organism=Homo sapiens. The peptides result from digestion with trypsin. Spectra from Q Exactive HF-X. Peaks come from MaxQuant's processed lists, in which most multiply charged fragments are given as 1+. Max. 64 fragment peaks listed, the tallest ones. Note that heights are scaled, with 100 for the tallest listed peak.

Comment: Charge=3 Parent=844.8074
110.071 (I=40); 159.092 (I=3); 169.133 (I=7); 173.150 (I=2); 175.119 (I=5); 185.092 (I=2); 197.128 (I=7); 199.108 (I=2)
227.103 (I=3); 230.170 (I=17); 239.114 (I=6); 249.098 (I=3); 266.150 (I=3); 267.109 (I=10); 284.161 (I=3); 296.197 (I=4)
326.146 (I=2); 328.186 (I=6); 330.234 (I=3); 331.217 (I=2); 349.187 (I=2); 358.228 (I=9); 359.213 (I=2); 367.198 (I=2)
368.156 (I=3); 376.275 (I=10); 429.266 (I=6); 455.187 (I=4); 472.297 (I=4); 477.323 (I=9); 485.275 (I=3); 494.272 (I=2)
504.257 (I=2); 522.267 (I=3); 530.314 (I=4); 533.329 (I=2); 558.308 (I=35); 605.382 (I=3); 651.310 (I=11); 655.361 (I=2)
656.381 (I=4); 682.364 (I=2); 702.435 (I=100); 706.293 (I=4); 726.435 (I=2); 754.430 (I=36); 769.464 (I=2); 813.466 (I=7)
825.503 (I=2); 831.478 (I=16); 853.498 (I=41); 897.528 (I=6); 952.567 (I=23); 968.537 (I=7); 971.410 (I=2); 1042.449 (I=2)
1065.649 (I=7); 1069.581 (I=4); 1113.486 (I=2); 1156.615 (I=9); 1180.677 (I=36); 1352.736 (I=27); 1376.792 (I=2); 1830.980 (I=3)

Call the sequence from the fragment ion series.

Precursor: m/z 844.8074; charge: 3+; neutral mass: 2531.400 Da.

Starting from water plus a proton (19.018), the y series reads from the C-terminus:
y1 376.275: +357.257 = K(+229.16)
y2 477.323: +101.048 = T
y3 605.382: +128.059 = Q
y4 702.435: +97.053 = P
y5 831.478: +129.043 = E
y6 968.537: +137.059 = H
y7 1069.581: +101.044 = T
y8 1156.615: +87.034 = S
y10 1352.736: +196.121 = tentatively P + V, order unknown
Remainder from the last y ion to MH+: 1179.67 = unidentified residues

b series, N-terminal residue first, counted from a proton (1.007):
b1 358.228: +357.221 = Q with the terminal +229.16
b2 429.266: +71.038 = A
b3 558.308: +129.042 = E
b4 655.361: +97.053 = P
b5 754.430: +99.069 = V
b6 853.498: +99.068 = V
b7 952.567: +99.069 = V
b8 1065.649: +113.082 = L/I
b9 1180.677: +115.028 = D
b11 1376.792: +196.115 = tentatively P + V, order unknown
b 1830.980: +454.188 = unidentified residues

These steps get as far as (tmt)-QAEPVVVLD[196.115]STHEPQTK(tmt), leaving the gaps open. Each L may be isoleucine.

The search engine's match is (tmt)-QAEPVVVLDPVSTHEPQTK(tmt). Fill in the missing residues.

196.115 Da is PV, whose residues add up to 196.121.
Its calculated mass is 2531.400 Da, and the precursor gives 2531.400.

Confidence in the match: near certain
Ions assigned: 376.275 y1 | 477.323 y2 | 605.382 y3 | 702.435 y4 | 831.478 y5 | 968.537 y6 | 1069.581 y7 | 1156.615 y8 | 1352.736 y10 | 358.228 b1 | 429.266 b2 | 558.308 b3 | 655.361 b4 | 754.430 b5 | 853.498 b6 | 952.567 b7 | 1065.649 b8 | 1180.677 b9 | 1376.792 b11 | 1830.980 b15 | 813.466 y5-H2O | 330.234 a1 | 530.314 a3 | 726.435 a5 | 825.503 a6 | 169.133 int. PV-CO | 197.128 int. PV | 199.108 int. EP-CO | 227.103 int. EP | 239.114 int. TH | 249.098 int. HE-H2O | 266.150 int. PVS-H2O | 267.109 int. HE | 284.161 int. PVS | 296.197 int. PVV | 326.146 int. STH | 328.186 int. VLD | 368.156 int. THE | 455.187 int. STHE | 522.267 int. PVSTH | 651.310 int. PVSTHE | 110.071 immonium H | 230.170 intact tag